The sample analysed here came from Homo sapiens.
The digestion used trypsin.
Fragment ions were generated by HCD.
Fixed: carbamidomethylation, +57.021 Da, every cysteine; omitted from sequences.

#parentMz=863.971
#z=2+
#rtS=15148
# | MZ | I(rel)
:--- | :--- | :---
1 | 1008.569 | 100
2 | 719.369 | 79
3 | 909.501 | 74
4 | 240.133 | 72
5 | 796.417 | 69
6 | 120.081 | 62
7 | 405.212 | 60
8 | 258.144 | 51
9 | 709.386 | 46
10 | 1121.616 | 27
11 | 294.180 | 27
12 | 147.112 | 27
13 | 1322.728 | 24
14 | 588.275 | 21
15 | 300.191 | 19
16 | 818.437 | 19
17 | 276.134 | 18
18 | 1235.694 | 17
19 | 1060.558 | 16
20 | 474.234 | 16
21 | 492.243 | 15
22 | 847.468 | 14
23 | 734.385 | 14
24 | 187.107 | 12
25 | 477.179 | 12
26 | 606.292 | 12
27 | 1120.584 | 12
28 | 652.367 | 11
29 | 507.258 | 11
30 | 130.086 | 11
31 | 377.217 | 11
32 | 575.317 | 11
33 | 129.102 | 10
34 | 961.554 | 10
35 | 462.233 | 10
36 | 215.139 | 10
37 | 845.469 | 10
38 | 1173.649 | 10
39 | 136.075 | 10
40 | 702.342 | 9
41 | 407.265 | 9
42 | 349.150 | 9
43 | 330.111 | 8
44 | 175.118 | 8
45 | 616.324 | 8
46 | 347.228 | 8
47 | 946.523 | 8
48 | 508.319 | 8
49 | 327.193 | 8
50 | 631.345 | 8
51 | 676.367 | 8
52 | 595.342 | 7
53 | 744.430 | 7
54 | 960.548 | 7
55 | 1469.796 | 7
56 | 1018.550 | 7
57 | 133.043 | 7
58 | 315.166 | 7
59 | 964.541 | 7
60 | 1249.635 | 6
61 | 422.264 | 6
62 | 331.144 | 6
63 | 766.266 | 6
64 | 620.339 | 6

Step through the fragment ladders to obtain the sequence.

At charge 2+, a precursor m/z of 863.971 gives a neutral mass of 1725.927 Da.

y ladder, starting at 19.018 for water plus a proton, read from the C-terminus:
y1 147.112: +128.094 = K
y2 294.180: +147.068 = F
y3 407.265: +113.085 = L/I
y5 595.342: +188.077 = possibly G + M, or S + T (order not shown)
y6 652.367: +57.025 = G
y7 709.386: +57.019 = G
y8 796.417: +87.031 = S
y9 909.501: +113.084 = L/I
y10 1008.569: +99.068 = V
y12 1235.694: +227.125 = possibly A + R, or L/I + N, or Q + V (order not shown)
y13 1322.728: +87.034 = S
y14 1469.796: +147.068 = F
From the last y ion up to MH+: 257.14 = possibly E + K, or R + T (order not shown)

Reading the b ions from the N-terminus, with a proton (1.007) as the start:
b2 258.144: +257.137 = possibly E + K, or R + T (order not shown)
b3 405.212: +147.068 = F
b4 492.243: +87.031 = S
b5 606.292: +114.049 = N
b6 719.369: +113.077 = L/I
b7 818.437: +99.068 = V
b9 1018.550: +200.113 = possibly L/I + S, or T + V (order not shown)

These steps get as far as [gap 257.137]FSNLVLSGG[gap 188.077]LFK, leaving the gaps open. L is written for L/I.

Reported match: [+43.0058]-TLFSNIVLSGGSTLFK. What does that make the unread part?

257.137 = [+43.0058]-TL (calculated 257.138)
188.077 = ST (calculated 188.080)
The whole peptide comes to 1725.930 Da, against 1725.927 measured.

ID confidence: 0.99
Fragment ions: 147.11 [y1] | 294.18 [y2] | 407.27 [y3] | 595.34 [y5] | 652.37 [y6] | 709.39 [y7] | 796.42 [y8] | 909.50 [y9] | 1008.57 [y10] | 1235.69 [y12] | 1322.73 [y13] | 1469.80 [y14] | 258.14 [b2] | 405.21 [b3] | 492.24 [b4] | 606.29 [b5] | 719.37 [b6] | 818.44 [b7] | 1018.55 [b9] | 129.10 [y1-H2O] | 130.09 [y1-NH3] | 240.13 [b2-H2O] | 474.23 [b4-H2O] | 588.28 [b5-H2O] | 702.34 [b6-NH3] | 377.22 [a3] | 215.14 [int(TL)] | 300.19 [int(VLS)] | 315.17 [int(SNI)] | 349.15 [int(FSN)] | 462.23 [int(LFSN)] | 120.08 [imm(F)]